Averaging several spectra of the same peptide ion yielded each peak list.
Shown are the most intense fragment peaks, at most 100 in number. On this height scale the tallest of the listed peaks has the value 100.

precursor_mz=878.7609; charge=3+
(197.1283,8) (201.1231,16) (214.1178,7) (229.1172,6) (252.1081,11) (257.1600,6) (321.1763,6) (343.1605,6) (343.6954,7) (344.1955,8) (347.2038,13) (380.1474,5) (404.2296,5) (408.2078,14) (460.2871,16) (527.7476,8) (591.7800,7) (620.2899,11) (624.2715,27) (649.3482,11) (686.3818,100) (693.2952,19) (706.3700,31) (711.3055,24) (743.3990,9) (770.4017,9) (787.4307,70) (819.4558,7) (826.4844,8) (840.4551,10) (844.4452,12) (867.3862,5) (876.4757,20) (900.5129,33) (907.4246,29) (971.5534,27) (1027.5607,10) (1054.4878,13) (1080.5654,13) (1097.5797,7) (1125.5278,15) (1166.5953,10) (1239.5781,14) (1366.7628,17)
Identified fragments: 347.2038: y3+; 460.2871: y4+; 686.3818: y6+; 343.6954: y6++; 787.4307: y7+; 900.5129: y8+; 971.5534: y9+; 1166.5953: y10+; 770.4017: y7-NH3+; 197.1283: internal PV; 201.1231: internal VE-CO; 214.1178: internal GGV; 229.1172: internal VE; 343.1605: internal GGVE; 344.1955: internal PVF
Rank 1: DHDTGVSPVFAGGVEY[Dioxidation]AITPEIATR
P(correct): 90%
Chemical formula: C115H176N30O41
Matched intensity: 47%

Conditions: This sample is of Escherichia coli origin. The data were collected using HCD fragmentation.